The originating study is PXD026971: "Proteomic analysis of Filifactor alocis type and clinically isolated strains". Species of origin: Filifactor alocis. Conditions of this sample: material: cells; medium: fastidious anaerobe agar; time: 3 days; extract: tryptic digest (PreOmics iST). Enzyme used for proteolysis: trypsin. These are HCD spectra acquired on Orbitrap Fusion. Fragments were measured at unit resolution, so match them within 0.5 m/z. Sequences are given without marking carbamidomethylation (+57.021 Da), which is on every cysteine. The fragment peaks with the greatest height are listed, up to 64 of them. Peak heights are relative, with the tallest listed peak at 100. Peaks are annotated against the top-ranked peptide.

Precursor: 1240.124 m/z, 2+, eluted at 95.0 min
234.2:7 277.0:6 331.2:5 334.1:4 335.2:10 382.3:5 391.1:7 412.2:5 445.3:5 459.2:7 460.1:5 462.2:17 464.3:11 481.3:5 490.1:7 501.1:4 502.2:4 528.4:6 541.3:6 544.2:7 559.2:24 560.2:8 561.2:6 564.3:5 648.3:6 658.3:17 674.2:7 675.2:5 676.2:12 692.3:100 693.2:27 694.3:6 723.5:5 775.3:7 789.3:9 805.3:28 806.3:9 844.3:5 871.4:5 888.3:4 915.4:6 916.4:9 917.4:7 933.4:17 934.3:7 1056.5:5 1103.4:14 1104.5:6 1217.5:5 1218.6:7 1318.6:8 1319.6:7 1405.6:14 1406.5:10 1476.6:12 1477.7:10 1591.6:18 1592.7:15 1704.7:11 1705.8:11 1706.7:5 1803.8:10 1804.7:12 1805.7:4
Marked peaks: y2 +SK (234.2); y3 +T (335.2); y4 +E (464.3); y6 +PM (692.3); y7 +L (805.3); y8 +Q (933.4); y10 +GI (1103.4); y11 +N (1217.5); y12 +T (1318.6); y13 +S (1405.6); y14 +A (1476.6); y15 +D (1591.6); y16 +L (1704.7); y17 +V (1803.8); b2 +FE (277.0); b3 +G (334.1); b4 +G (391.1); b5 +V (490.1); b7 +SV (676.2); b8 +V (775.3); b9 +L (888.3); y6-H2O (674.2); y8-H2O (915.4); y8-NH3 (916.4); b6-H2O (559.2); b7-H2O (658.3); b11-H2O (1056.5); a5 (462.2); a7 (648.3); b6-H2O isotope (560.2); y6 isotope (693.2); y7 isotope (806.3); y8 isotope (934.3); y10 isotope (1104.5); y12 isotope (1319.6); y13 isotope (1406.5); y14 isotope (1477.7); y15 isotope (1592.7); y16 isotope (1705.8); y17 isotope (1804.7)
Peptide candidates:
1. FEGGVSVVLDASTNGIQLPMETSK, very high
Molecular formula: C107H175N27O38S; Calculated monoisotopic mass: 2478.2312 Da; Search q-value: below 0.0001; Neutral mass: 2478.233 Da; Stretches of unproven order: F1-E2, S6-V7, G15-I16, P19-M20, S23-K24